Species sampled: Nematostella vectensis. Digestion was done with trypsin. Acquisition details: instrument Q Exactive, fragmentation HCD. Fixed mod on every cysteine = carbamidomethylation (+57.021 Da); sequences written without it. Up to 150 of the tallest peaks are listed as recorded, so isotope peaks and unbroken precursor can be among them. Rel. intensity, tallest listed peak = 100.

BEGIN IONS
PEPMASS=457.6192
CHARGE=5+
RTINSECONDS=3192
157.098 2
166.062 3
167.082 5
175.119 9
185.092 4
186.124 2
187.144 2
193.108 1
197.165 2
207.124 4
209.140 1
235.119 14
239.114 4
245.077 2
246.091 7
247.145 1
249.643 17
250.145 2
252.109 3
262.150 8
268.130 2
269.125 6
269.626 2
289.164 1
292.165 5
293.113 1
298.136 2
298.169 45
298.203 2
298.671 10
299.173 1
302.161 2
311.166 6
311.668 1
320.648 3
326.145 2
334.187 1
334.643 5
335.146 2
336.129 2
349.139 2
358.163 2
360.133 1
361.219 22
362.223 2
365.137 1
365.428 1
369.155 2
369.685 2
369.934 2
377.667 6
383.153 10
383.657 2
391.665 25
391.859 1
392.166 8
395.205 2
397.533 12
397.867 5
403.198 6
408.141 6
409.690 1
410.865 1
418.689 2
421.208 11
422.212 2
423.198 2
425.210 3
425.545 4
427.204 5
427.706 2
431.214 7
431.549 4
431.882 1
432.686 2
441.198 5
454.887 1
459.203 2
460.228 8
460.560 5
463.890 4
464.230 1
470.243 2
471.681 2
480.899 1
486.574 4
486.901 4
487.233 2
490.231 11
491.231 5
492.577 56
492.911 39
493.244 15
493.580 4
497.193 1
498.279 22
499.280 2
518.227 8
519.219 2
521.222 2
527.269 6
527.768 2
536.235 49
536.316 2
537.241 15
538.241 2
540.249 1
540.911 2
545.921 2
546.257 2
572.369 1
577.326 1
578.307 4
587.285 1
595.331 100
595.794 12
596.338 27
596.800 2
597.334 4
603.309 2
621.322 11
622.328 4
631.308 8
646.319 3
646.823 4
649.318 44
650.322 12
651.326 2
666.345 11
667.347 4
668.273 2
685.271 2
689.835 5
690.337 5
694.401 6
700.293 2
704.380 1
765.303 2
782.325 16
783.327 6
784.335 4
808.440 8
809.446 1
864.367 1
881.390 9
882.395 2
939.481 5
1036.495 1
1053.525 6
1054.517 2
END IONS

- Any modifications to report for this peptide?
  No modifications to list.

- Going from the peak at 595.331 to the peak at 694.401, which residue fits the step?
  The gap equals 99.070 and corresponds to valine (V), which has a residue mass of 99.068.

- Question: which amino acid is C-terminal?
  That is arginine (R).

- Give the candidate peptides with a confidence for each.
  {"KYEDICPSTHNMNVPHVSR": "99%"}

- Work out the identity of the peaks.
  157.098 is internal-PS-CO, 167.082 is internal-PS-H2O, 175.119 is y1, 185.092 is internal-PS, 207.124 is internal-PH-CO, 235.119 is internal-PH, 239.114 is internal-TH, 245.077 is internal-ED, 246.091 is internal-NM, 249.643 is y4 2+, 250.145 is y4 2+ isotope, 252.109 is internal-HN, 262.150 is y2, 289.164 is y5-H2O 2+, 292.165 is b2, 293.113 is internal-YE, 298.169 is y5 2+, 298.671 is y5 2+ isotope, 299.173 is y5 2+ 2nd isotope, 326.145 is internal-STH, 334.187 is internal-VPH, 358.163 is internal-EDI, 360.133 is internal-NMN, 361.219 is y3, 362.223 is y3 isotope, 397.533 is y10 3+, 397.867 is y10 3+ isotope, 403.198 is b3-H2O, 408.141 is internal-YED, 421.208 is b3, 422.212 is b3 isotope, 423.198 is internal-PSTH, 431.214 is y11 3+, 431.549 is y11 3+ isotope, 431.882 is y11 3+ 2nd isotope, 459.203 is internal-NMNV, 460.228 is y12 3+, 460.560 is y12 3+ isotope, 470.243 is y8 2+, 492.577 is y13 3+, 492.911 is y13 3+ isotope, 493.244 is y13 3+ 2nd isotope, 493.580 is y13 3+ 3rd isotope, 497.193 is internal-HNMN, 498.279 is y4, 499.280 is y4 isotope, 518.227 is b4-H2O, 521.222 is internal-YEDI, 527.269 is y9 2+, 527.768 is y9 2+ isotope, 536.235 is b4, 537.241 is internal-PSTHN, 538.241 is internal-PSTHN isotope, 545.921 is y14 3+, 546.257 is y14 3+ isotope, 577.326 is y5-H2O, 578.307 is y5-NH3, 587.285 is y10-NH3 2+, 595.331 is y5, 595.794 is y10 2+, 596.338 is y5 isotope, 621.322 is a5, 622.328 is a5 isotope, 631.308 is b5-H2O, 646.319 is y11 2+, 646.823 is y11 2+ isotope, 649.318 is b5, 650.322 is b5 isotope, 651.326 is b5 2nd isotope, 689.835 is y12 2+, 690.337 is y12 2+ isotope, 694.401 is y6, 808.440 is y7, 809.446 is y7 isotope, 939.481 is y8, 1036.495 is y9-NH3, 1053.525 is y9